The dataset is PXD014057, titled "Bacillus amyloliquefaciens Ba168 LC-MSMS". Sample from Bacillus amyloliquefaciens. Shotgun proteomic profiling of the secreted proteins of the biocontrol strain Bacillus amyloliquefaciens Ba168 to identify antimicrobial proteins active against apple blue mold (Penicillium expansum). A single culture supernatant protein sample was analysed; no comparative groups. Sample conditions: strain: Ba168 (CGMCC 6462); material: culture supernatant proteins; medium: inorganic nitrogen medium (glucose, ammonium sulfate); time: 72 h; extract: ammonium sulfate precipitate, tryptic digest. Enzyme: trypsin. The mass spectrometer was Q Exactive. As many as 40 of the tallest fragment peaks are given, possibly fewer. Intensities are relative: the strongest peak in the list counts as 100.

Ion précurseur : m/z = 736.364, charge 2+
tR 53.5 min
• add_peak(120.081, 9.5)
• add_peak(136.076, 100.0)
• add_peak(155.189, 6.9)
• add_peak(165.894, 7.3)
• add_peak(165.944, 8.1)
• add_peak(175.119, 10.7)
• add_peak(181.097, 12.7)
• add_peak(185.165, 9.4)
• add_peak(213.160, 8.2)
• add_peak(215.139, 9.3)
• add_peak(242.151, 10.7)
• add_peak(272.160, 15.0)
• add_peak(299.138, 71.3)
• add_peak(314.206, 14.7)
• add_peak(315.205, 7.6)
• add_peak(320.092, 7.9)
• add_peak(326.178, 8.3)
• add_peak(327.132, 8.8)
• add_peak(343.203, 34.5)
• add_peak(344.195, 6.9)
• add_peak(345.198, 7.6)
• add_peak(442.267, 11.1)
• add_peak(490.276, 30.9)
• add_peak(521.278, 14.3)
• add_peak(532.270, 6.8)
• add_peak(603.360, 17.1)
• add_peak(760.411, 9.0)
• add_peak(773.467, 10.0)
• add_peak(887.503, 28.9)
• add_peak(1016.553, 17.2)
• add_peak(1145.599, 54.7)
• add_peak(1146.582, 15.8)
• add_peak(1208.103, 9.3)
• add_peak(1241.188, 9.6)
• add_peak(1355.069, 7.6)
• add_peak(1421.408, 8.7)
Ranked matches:
1. YYEENGLIFPAR, probability 0.99
PTMs: none | Theoretical neutral mass: 1470.7143 Da | Cleavages seen: 8 of 11 | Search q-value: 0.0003 | Observed mass: 1470.713 Da | Residues the ladder does not order: G6-L7, P10-A11
Ions assigned: y1 (175.119), y3 (343.203), y4 (490.276), y5 (603.360), y7 (773.467), y8 (887.503), y9 (1016.553), y10 (1145.599), b2 (327.132), y3-NH3 (326.178), a2 (299.138), imm. F (120.081), imm. Y (136.076)